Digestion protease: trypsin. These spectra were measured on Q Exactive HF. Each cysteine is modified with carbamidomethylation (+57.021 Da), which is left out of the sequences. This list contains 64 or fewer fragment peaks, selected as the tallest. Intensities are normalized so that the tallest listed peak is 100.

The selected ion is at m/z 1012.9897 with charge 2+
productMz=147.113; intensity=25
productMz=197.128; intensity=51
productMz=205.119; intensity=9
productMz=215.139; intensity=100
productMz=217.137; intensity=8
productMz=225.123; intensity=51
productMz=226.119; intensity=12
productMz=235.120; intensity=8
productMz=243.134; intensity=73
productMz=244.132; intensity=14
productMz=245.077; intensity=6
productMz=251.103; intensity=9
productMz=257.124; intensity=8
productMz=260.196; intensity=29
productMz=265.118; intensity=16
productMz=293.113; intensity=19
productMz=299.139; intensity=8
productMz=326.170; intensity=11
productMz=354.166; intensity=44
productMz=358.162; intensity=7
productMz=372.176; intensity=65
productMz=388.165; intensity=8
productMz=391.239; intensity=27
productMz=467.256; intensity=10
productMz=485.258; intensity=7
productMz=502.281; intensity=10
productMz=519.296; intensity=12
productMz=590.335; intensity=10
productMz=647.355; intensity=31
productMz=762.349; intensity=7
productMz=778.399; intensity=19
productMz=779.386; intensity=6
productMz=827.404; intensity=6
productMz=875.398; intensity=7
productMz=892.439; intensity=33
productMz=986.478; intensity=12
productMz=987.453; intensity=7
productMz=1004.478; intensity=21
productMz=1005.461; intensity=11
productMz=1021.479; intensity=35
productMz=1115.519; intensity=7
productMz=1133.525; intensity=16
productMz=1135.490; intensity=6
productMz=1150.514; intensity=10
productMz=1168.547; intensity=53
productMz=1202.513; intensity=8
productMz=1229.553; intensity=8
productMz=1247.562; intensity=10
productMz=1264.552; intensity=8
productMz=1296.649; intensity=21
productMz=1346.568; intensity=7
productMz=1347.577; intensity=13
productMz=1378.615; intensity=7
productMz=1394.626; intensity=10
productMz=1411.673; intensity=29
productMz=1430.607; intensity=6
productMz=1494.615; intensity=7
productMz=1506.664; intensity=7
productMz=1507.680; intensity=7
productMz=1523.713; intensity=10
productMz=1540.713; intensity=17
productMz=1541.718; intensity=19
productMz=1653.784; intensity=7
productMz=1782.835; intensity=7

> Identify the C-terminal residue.
It is lysine (K).

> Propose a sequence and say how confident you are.
EIELEDKFENMGAQMLK, probability 0.99

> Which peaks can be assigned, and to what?
a2 at 215.139, b2 at 243.134, b3 at 372.176, y10 at 1168.547, b2-18 at 225.123, b3-18 at 354.166, y9 at 1021.479, y8 at 892.439, y6 at 647.355, y12 at 1411.673, y2 at 260.196, y3 at 391.239, y1 at 147.113, b8 at 1004.478, y11 at 1296.649, y13 iso1 at 1541.718, y7 at 778.399, y13 at 1540.713, b9 at 1133.525, y4 at 519.296, b8-18 at 986.478, b10 at 1247.562, b4-18 at 467.256, y12-17 at 1394.626, y5 at 590.335, b10-18 at 1229.553, internal-GAQ at 257.124, internal-MGAQ at 388.165, b13 iso1 at 1507.680, y14 at 1653.784, y15 at 1782.835, y8-17 at 875.398, y13-17^2 at 762.349, b4 at 485.258, internal-LED at 358.162, b13 at 1506.664, b8-17 at 987.453, b9-18 at 1115.519, b11 at 1378.615, y14^2 at 827.404, internal-ED at 245.077

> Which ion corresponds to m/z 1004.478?
The m/z 1004.478 peak is b8, meaning the first 8 residues (EIELEDKF), charge 1+.